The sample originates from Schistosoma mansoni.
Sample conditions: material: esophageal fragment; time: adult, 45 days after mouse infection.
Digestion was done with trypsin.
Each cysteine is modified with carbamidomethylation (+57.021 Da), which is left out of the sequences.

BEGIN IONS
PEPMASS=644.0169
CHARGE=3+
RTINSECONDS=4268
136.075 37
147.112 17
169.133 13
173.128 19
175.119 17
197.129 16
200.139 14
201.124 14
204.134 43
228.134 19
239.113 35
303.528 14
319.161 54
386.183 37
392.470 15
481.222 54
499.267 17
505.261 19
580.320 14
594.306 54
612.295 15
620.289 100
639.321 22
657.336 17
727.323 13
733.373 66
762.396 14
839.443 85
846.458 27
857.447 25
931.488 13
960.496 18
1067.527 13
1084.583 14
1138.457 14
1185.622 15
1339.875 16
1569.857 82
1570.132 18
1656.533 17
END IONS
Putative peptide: THFIGTLSINLIDSVDGK
Confidence in the match: firm, 99%
PTMs: none; Formula: C86H140N22O28; Calculated mass: 1929.0207 Da; Share of listed intensity explained: 59%; Bond coverage: 13 of 17; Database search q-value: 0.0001; Protein match: C2 domain-containing protein (A0A5K4F3F5); Organism: Schistosoma mansoni; Measured neutral mass: 1929.029 Da
Ion assignments:
| m/z | ion |
|---|---|
| 147.112 | y(1) |
| 173.128 | internal LS-CO |
| 200.139 | internal IN-CO |
| 201.124 | internal LS |
| 204.134 | y(2) |
| 228.134 | internal IN |
| 239.113 | b(2) |
| 319.161 | y(3) |
| 386.183 | b(3) |
| 499.267 | b(4) |
| 505.261 | y(5) |
| 620.289 | y(6) |
| 639.321 | b(6)-H2O |
| 657.336 | b(6) |
| 733.373 | y(7) |
| 839.443 | b(8)-H2O |
| 846.458 | y(8) |
| 857.447 | b(8) |
| 960.496 | y(9) |
| 1084.583 | b(10) |